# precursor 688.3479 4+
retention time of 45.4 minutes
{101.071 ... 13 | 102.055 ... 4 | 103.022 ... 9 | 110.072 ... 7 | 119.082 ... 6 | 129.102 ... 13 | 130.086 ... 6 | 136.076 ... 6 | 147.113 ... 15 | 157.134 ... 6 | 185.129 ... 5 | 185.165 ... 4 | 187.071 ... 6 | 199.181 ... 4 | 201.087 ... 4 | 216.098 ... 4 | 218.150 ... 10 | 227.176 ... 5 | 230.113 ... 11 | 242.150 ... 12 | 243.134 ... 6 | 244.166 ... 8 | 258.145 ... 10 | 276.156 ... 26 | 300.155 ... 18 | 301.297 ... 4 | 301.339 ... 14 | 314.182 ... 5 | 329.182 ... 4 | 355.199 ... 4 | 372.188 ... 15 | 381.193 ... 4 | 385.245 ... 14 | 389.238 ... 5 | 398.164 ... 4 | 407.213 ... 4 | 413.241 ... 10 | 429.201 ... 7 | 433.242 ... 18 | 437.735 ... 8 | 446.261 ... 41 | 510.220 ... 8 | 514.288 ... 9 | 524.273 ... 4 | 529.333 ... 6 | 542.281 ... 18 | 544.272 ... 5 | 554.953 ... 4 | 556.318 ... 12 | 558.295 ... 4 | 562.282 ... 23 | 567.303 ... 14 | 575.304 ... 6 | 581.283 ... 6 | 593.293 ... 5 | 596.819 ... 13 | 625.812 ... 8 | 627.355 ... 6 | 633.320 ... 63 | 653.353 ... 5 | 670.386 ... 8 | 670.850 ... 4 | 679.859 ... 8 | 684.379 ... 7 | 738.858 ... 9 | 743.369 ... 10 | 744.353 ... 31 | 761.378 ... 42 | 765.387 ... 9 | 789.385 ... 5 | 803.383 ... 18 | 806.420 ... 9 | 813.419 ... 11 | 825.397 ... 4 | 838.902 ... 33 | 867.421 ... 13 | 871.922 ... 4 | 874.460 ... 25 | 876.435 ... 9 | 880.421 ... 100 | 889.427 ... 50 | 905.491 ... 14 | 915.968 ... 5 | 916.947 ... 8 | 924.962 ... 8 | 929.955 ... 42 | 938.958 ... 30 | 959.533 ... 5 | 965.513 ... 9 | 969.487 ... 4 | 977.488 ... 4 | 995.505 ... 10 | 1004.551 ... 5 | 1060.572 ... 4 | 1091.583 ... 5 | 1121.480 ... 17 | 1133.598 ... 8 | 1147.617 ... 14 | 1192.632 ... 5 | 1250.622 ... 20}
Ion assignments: 101.071 (imm Q), 102.055 (imm E), 110.072 (imm H), 129.102 (y1-18), 130.086 (y1-17), 147.113 (y1), 187.071 (internal GE), 201.087 (internal EA), 216.098 (internal SQ), 218.150 (y2), 230.113 (internal TAG), 242.150 (internal IQ), 314.182 (b6^2+), 329.182 (y3-17), 372.188 (y7-18^2+), 381.193 (y7^2+), 385.245 (internal ATVI), 407.213 (b8^2+), 433.242 (y4), 437.735 (y8^2+), 544.272 (y5-18), 556.318 (b5), 562.282 (y5), 593.293 (b18^3+), 625.812 (b13^2+), 627.355 (b6), 633.320 (y6), 684.379 (b7), 738.858 (b15^2+), 743.369 (y7-18), 744.353 (y7-17), 761.378 (y7), 803.383 (b16^2+), 813.419 (b8), 838.902 (b17^2+), 874.460 (y8), 880.421 (b18-18^2+), 889.427 (b18^2+), 924.962 (y18-18^2+), 929.955 (b19-18^2+), 938.958 (b19^2+), 969.487 (y19^2+), 995.505 (b20^2+), 1250.622 (b13)
What it could be:
#1 RALSQAGEATAGHPEEATVIQAESQAK	0.99
Chemical formula: C114H188N36O43
Theoretical neutral mass: 2749.3631 Da
Error: -0.2 ppm
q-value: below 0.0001
Source protein: A-kinase anchor protein 5 (Akap5, D3YVF0)
Position in protein: 318-344
Species: Mus musculus
Likely interfering peptide: ALTSVVNYREPK (2+, m/z 688.88): 185.129 (b2), 244.166 (y2), 806.420 (y6), 1004.551 (b9), 1091.583 (y9), 1133.598 (b10), 1192.632 (y10)

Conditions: Organism: Mus musculus. Label-free total protein approach proteomics comparing young (1 month) and aged (22 month) mouse brains. Hippocampus, frontal cortex and cerebellum from five animals per age group were analysed to assess age-related changes in energy metabolism and neurotransmission proteins. Experimental condition: strain: C57BL/10J; extract: SDS lysate, MED FASP LysC and trypsin digest. Peptides were produced with trypsin as the protease. The instrument was Q Exactive HF, and the fragmentation method was HCD.